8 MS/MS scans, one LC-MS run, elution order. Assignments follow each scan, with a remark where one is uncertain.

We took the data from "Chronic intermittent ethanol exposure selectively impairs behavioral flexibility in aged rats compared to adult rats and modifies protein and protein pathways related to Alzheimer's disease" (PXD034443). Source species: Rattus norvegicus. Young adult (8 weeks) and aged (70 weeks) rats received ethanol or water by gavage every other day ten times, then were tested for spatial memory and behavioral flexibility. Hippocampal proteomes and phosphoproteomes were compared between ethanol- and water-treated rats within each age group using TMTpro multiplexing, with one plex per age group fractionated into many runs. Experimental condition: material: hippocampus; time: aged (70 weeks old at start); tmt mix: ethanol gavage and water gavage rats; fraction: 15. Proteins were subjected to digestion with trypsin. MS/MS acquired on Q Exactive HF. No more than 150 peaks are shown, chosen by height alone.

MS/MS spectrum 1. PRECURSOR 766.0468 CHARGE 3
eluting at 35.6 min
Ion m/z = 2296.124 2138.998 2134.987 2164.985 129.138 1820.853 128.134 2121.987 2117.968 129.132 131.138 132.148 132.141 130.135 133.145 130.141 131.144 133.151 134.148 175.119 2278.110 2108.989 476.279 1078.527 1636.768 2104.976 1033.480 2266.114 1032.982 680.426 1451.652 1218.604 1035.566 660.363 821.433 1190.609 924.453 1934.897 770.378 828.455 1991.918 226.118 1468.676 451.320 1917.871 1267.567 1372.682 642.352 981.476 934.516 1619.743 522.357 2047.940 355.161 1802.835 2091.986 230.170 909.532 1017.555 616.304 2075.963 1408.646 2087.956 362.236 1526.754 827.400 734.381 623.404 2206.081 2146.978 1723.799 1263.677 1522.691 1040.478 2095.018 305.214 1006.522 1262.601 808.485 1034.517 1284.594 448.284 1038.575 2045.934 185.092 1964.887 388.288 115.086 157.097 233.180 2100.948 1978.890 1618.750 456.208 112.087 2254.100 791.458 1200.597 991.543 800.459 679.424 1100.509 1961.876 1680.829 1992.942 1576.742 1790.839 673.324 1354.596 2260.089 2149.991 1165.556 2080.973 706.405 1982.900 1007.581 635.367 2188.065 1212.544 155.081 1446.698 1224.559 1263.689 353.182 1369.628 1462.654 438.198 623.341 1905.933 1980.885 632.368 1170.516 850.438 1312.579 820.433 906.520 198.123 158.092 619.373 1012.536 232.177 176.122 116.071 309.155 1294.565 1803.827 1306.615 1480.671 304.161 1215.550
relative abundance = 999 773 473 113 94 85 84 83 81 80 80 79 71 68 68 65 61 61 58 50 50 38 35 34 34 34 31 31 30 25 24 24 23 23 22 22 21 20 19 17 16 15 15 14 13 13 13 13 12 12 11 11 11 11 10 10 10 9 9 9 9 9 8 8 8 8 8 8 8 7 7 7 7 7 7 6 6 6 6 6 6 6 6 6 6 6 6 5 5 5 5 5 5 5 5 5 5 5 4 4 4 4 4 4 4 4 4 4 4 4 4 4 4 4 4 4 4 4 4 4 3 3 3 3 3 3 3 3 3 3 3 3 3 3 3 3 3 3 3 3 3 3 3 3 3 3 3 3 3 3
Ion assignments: -
Best candidate: no confident match

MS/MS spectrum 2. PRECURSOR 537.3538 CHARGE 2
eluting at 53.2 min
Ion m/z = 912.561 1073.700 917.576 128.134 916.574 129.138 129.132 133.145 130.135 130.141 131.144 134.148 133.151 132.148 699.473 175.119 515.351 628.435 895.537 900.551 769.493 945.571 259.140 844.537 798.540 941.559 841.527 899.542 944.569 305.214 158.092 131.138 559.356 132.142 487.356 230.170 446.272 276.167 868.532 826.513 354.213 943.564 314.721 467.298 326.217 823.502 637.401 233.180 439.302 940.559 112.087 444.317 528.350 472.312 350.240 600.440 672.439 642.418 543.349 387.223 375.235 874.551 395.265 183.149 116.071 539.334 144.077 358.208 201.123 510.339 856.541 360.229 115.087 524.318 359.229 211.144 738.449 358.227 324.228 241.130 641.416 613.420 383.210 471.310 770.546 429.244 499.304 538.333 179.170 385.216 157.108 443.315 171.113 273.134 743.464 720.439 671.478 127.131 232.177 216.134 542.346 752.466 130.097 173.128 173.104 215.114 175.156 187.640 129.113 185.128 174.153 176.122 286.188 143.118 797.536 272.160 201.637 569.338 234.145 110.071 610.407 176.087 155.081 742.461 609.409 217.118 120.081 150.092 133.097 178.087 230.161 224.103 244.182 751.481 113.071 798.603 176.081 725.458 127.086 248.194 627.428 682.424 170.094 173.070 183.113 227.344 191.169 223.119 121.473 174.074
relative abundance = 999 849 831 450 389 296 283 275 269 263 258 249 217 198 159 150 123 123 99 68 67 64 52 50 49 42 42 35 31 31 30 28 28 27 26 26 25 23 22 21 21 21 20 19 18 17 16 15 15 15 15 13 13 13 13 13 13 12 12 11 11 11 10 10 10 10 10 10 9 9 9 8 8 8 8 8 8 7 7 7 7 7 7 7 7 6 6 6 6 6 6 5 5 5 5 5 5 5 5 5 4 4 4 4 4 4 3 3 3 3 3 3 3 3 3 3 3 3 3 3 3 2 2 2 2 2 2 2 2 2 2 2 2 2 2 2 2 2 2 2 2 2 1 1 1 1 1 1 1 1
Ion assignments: 1073.700 = precursor; 128.134 = reporter; 129.138 = reporter; 129.132 = reporter; 133.145 = reporter; 130.135 = reporter; 130.141 = reporter; 131.144 = reporter; 134.148 = reporter; 133.151 = reporter; 132.148 = reporter; 699.473 = b4; 175.119 = y1; 515.351 = b2; 628.435 = b3; 259.140 = y2-NH3; 798.540 = b5; 305.214 = cleaved tag; 158.092 = y1-NH3; 131.138 = reporter; 559.356 = y5; 132.142 = reporter; 487.356 = a2; 446.272 = y4; 276.167 = y2; 112.087 = imm R-NH3; 528.350 = precursor-H2O^2; 600.440 = a3; 672.439 = y6; 375.235 = y3; 358.208 = y3-NH3; 770.546 = a5; 429.244 = y4-NH3; 157.108 = y1-H2O; 671.478 = a4; 127.131 = reporter; 129.113 = imm R
Best candidate: (+304.21)-PIIAVTR 0.99

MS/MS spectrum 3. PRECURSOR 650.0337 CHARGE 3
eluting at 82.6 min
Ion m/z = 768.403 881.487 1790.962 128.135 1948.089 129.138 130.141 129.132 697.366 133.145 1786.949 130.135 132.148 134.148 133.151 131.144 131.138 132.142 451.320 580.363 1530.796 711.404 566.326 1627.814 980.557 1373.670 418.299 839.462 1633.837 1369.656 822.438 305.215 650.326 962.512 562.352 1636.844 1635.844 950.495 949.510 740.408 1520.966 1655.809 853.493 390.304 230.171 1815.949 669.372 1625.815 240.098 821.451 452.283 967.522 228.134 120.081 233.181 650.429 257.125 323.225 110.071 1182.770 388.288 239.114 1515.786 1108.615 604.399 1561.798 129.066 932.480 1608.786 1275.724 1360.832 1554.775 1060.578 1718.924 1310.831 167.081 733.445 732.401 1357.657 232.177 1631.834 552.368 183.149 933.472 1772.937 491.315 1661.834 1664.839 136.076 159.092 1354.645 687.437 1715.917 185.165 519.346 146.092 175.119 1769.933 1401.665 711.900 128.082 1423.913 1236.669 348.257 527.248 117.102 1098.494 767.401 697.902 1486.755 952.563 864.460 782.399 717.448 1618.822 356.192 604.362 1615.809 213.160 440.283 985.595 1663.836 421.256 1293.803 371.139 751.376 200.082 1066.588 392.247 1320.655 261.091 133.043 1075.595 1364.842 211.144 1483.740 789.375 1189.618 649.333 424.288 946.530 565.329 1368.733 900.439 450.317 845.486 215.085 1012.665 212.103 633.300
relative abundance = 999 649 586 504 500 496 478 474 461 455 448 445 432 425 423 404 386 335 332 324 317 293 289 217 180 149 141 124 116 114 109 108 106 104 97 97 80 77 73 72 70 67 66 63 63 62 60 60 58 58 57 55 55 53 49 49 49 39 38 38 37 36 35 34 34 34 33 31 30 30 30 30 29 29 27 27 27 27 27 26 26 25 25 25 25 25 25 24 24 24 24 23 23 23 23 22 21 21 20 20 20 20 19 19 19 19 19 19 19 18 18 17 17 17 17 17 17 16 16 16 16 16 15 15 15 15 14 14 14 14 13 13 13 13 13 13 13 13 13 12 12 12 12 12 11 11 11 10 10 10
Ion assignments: 768.403 = b4; 881.487 = b5; 128.135 = reporter; 129.138 = reporter; 130.141 = reporter; 129.132 = reporter; 697.366 = b3; 133.145 = reporter; 130.135 = reporter; 132.148 = reporter; 134.148 = reporter; 133.151 = reporter; 131.144 = reporter; 131.138 = reporter; 132.142 = reporter; 451.320 = y1; 580.363 = y2; 711.404 = y3; 566.326 = b2; 980.557 = b6; 839.462 = y4; 822.438 = y4-NH3; 305.215 = cleaved tag; 562.352 = y2-H2O; 950.495 = y5-NH3; 949.510 = y5-H2O; 740.408 = a4; 853.493 = a5; 669.372 = a3; 821.451 = y4-H2O; 452.283 = b1; 967.522 = y5; 228.134 = internal-VQ; 120.081 = imm F; 257.125 = internal-QQ; 1108.615 = b7; 185.165 = internal-LV-CO; 1236.669 = b8; 952.563 = a6; 864.460 = b5-NH3; 356.192 = internal-VQQ; 213.160 = internal-LV; 751.376 = b4-NH3; 1066.588 = y6; 261.091 = internal-ME; 424.288 = a1
Best candidate: (+304.21)-FNMALVQQMEK(+304.21) with an M+1 precursor 0.90

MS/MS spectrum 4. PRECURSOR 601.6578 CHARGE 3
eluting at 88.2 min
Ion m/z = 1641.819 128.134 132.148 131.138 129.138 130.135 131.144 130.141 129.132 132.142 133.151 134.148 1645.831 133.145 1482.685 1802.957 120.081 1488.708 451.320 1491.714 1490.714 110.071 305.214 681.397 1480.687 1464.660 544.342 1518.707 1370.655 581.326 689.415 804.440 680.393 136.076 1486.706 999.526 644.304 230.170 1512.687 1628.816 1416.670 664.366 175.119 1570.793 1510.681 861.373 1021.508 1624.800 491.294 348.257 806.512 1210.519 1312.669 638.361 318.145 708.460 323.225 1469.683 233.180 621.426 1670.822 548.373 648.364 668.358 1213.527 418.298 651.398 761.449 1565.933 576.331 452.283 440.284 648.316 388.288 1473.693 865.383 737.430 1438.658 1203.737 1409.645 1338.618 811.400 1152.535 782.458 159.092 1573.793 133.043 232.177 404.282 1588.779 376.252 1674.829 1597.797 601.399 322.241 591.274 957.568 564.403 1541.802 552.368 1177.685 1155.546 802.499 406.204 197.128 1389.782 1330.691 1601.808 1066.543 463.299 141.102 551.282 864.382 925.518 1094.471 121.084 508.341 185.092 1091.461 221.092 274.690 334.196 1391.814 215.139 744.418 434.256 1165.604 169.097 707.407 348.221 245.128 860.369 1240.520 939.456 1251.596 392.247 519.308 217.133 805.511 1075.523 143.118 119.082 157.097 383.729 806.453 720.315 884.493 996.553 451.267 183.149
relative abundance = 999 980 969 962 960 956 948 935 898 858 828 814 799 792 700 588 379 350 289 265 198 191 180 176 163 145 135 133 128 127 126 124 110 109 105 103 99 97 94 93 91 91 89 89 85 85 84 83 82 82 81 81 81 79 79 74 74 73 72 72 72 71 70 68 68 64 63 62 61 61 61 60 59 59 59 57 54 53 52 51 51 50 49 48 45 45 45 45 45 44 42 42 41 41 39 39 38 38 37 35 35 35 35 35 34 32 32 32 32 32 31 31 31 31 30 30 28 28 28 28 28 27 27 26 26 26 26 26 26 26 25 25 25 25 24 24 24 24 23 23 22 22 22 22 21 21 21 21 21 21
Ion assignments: 128.134 = reporter; 132.148 = reporter; 131.138 = reporter; 129.138 = reporter; 130.135 = reporter; 131.144 = reporter; 130.141 = reporter; 129.132 = reporter; 132.142 = reporter; 133.151 = reporter; 134.148 = reporter; 133.145 = reporter; 1802.957 = precursor; 120.081 = imm F; 451.320 = y1; 305.214 = cleaved tag; 1021.508 = b5; 491.294 = b1; 1312.669 = y8; 638.361 = b2; 737.430 = b3; 782.458 = y4; 159.092 = imm W; 552.368 = y2; 1066.543 = y6; 463.299 = a1; 121.084 = imm F 13C; 1165.604 = y7; 1251.596 = b7; 884.493 = b4
Best candidate: (+304.21)-WFVFDTETK(+304.21) + a sodium ion in place of a proton (+21.982 Da) (site open) 0.40 or other 0.60

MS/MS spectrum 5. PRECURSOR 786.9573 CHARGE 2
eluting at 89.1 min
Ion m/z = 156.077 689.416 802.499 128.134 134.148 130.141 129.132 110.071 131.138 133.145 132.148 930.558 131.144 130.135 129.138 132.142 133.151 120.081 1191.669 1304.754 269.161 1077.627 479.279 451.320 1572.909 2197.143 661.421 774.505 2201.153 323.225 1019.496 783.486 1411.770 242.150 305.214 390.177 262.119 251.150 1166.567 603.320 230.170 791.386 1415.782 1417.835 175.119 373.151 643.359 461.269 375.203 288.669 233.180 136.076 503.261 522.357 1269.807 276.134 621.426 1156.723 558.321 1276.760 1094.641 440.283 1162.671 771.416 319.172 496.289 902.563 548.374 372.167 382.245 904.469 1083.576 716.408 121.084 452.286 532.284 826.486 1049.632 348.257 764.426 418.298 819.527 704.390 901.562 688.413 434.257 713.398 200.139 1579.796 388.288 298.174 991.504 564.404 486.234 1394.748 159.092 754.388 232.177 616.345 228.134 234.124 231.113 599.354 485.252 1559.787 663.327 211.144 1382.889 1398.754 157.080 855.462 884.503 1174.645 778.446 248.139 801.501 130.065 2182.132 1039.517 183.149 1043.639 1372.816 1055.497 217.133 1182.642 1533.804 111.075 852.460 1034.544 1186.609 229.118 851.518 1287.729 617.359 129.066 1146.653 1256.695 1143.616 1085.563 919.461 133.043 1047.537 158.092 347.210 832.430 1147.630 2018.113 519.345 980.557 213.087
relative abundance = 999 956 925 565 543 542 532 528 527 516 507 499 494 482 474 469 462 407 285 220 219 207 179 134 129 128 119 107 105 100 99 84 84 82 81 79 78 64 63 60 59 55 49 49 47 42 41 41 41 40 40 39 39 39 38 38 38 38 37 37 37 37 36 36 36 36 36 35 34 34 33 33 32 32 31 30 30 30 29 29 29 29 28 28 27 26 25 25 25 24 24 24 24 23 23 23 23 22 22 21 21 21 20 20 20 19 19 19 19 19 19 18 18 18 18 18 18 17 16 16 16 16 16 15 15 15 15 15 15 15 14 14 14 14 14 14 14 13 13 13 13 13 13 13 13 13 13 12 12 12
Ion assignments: 156.077 = y1; 689.416 = b4; 802.499 = b5; 128.134 = reporter; 134.148 = reporter; 130.141 = reporter; 129.132 = reporter; 110.071 = imm H; 131.138 = reporter; 133.145 = reporter; 132.148 = reporter; 930.558 = b6; 131.144 = reporter; 130.135 = reporter; 129.138 = reporter; 132.142 = reporter; 133.151 = reporter; 120.081 = imm F; 1191.669 = b8; 1304.754 = b9; 269.161 = y2; 1077.627 = b7; 479.279 = b2; 1572.909 = precursor; 661.421 = a4; 774.505 = a5; 242.150 = internal-IQ; 305.214 = cleaved tag; 390.177 = internal-QFN; 262.119 = internal-FN; 251.150 = y2-H2O; 1417.835 = b10; 643.359 = y5; 461.269 = b2-H2O; 375.203 = internal-FNL; 503.261 = internal-IQFN; 276.134 = internal-QF; 558.321 = b3-H2O; 1276.760 = a9; 1094.641 = y9; 771.416 = y6; 496.289 = y4; 902.563 = a6; 382.245 = y3; 121.084 = imm F 13C; 452.286 = internal-PLIQ; 1049.632 = a7; 713.398 = internal-PLIQFN; 200.139 = internal-NL-CO; 298.174 = internal-SPL; 754.388 = y6-NH3; 228.134 = internal-NL; 234.124 = internal-FN-CO; 599.354 = internal-PLIQF; 211.144 = internal-PL; 157.080 = y1 13C; 884.503 = y7; 1174.645 = b8-NH3; 778.446 = precursor-NH3^2; 248.139 = internal-QF-CO; 183.149 = internal-PL-CO; 111.075 = imm H 13C; 1287.729 = b9-NH3; 980.557 = y8-NH3
Best candidate: (+304.21)-SSPLIQFNLLH 0.99

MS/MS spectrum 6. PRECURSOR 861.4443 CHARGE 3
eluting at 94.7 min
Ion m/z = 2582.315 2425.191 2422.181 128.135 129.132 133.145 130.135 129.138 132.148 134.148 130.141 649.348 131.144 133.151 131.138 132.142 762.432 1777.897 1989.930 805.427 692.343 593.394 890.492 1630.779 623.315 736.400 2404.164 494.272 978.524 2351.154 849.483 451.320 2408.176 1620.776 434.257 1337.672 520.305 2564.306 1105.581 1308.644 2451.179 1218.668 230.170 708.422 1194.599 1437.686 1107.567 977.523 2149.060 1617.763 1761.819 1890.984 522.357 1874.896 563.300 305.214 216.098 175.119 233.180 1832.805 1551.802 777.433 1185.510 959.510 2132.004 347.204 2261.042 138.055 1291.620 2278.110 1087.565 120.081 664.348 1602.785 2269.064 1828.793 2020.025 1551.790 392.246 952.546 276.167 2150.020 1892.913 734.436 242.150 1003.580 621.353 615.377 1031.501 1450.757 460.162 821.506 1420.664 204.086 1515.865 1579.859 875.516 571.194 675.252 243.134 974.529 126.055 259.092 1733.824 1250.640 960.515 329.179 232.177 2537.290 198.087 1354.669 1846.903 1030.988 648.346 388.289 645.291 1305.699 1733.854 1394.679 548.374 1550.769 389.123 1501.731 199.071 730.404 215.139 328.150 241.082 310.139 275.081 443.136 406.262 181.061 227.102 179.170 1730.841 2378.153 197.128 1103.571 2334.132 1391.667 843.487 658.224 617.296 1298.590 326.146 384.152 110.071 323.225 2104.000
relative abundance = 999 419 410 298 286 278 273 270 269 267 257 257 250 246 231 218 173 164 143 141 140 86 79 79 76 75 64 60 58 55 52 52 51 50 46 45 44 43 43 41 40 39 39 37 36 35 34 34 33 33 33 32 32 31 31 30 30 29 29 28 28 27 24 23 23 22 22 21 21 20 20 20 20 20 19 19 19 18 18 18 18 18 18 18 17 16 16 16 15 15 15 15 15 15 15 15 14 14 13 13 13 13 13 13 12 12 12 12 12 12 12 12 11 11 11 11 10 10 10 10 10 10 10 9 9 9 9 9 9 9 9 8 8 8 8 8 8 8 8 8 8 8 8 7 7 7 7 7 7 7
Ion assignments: 2582.315 = precursor; 128.135 = reporter; 129.132 = reporter; 133.145 = reporter; 130.135 = reporter; 129.138 = reporter; 132.148 = reporter; 134.148 = reporter; 130.141 = reporter; 131.144 = reporter; 133.151 = reporter; 131.138 = reporter; 132.142 = reporter; 1777.897 = y13; 1989.930 = b14; 805.427 = b4; 692.343 = b3; 593.394 = y3; 1630.779 = b11; 451.320 = y1; 434.257 = b1; 1337.672 = y9; 708.422 = y4; 2149.060 = y16; 1761.819 = b12; 1890.984 = y14; 522.357 = y2; 1874.896 = b13; 563.300 = b2; 305.214 = cleaved tag; 1551.802 = y11; 777.433 = a4; 2132.004 = b16; 120.081 = imm F; 664.348 = a3; 1602.785 = a11; 2020.025 = y15; 952.546 = y6; 1450.757 = y10; 821.506 = y5; 1733.824 = a12; 1250.640 = y8; 1846.903 = a13; 328.150 = internal-PET; 310.139 = internal-PET-H2O; 406.262 = a1; 1103.571 = y7; 2104.000 = a16
Best candidate: (+304.21)-EEEIPETISFEMLDAAK(+304.21) with a sodium ion in place of a proton (+21.982 Da) (unlocalised) 0.90

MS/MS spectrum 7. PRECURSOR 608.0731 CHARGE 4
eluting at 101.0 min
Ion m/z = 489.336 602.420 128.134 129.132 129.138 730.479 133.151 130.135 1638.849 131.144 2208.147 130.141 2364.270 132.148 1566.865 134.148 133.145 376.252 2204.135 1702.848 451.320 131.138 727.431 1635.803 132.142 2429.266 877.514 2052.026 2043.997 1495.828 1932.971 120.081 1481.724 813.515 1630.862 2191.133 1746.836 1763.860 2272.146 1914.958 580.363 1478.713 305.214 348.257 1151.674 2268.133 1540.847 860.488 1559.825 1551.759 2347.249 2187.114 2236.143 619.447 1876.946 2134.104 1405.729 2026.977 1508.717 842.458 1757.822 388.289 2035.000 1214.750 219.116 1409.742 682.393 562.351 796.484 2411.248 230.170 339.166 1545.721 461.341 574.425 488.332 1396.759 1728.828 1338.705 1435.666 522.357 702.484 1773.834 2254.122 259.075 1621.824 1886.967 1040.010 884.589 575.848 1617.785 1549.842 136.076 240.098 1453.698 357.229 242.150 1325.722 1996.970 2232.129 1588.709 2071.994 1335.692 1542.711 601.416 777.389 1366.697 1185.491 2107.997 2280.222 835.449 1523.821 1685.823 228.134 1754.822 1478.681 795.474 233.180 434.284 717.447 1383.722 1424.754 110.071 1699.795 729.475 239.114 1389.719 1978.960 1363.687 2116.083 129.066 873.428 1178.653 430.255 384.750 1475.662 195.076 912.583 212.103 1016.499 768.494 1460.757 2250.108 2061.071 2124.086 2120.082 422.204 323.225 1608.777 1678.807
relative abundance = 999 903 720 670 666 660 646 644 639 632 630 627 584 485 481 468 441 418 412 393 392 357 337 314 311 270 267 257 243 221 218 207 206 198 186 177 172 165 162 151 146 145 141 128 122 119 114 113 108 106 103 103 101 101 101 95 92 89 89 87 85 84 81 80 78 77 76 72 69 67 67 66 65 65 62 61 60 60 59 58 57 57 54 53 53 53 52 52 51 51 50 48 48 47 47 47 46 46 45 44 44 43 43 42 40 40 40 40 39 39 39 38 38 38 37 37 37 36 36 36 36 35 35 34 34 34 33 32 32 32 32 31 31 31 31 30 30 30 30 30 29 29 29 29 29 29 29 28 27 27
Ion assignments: 489.336 = b2; 602.420 = b3; 128.134 = reporter; 129.132 = reporter; 129.138 = reporter; 730.479 = b4; 133.151 = reporter; 130.135 = reporter; 1638.849 = b12-CH4SO; 131.144 = reporter; 130.141 = reporter; 132.148 = reporter; 134.148 = reporter; 133.145 = reporter; 376.252 = b1; 1702.848 = b12; 451.320 = y1; 131.138 = reporter; 727.431 = y3; 1635.803 = y11-CH4SO; 132.142 = reporter; 2429.266 = precursor; 877.514 = b5; 120.081 = imm F; 813.515 = b5-CH4SO; 1763.860 = y12-CH4SO; 1914.958 = b14-CH4SO; 580.363 = y2; 305.214 = cleaved tag; 348.257 = a1; 860.488 = b5-NH3; 1876.946 = y13-CH4SO; 562.351 = y2-H2O; 461.341 = a2; 574.425 = a3; 702.484 = a4; 1453.698 = y9; 1685.823 = b12-NH3; 1699.795 = y11; 1978.960 = b14; 912.583 = b6-CH4SO
Best candidate: (+304.21)-ALLQM(+15.99)VQQFAVDFEK(+304.21) and a calcium ion in place of two protons (+37.947 Da), position not fixed by the fragments 0.90

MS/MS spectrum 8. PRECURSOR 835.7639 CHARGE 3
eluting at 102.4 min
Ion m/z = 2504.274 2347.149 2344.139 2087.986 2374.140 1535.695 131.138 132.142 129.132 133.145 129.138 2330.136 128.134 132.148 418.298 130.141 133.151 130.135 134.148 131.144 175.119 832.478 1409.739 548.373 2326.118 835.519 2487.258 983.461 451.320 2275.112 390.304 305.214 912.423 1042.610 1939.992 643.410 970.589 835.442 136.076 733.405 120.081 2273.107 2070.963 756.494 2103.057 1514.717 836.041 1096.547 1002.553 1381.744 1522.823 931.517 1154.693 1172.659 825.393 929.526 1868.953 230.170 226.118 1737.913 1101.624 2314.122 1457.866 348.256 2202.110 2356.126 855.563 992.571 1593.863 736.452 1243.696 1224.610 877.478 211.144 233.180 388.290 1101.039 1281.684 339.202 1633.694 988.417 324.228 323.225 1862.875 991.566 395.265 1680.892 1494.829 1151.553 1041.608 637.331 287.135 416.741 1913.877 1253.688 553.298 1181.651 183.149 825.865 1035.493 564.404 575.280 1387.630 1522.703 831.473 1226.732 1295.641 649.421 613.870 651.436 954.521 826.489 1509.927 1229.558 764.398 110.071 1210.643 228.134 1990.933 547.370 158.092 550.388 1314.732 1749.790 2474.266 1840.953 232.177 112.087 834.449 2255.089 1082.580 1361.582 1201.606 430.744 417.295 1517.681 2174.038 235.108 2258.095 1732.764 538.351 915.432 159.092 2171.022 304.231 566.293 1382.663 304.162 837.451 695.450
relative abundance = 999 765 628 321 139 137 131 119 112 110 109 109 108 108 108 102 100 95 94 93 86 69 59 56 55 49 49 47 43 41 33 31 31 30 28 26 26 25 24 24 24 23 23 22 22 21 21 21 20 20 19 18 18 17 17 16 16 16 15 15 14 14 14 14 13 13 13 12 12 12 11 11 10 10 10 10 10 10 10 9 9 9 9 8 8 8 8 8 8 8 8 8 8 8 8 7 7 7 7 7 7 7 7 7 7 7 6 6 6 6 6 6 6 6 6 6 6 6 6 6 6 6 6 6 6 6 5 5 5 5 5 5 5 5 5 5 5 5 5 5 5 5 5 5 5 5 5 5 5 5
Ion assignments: -
Best candidate: not identified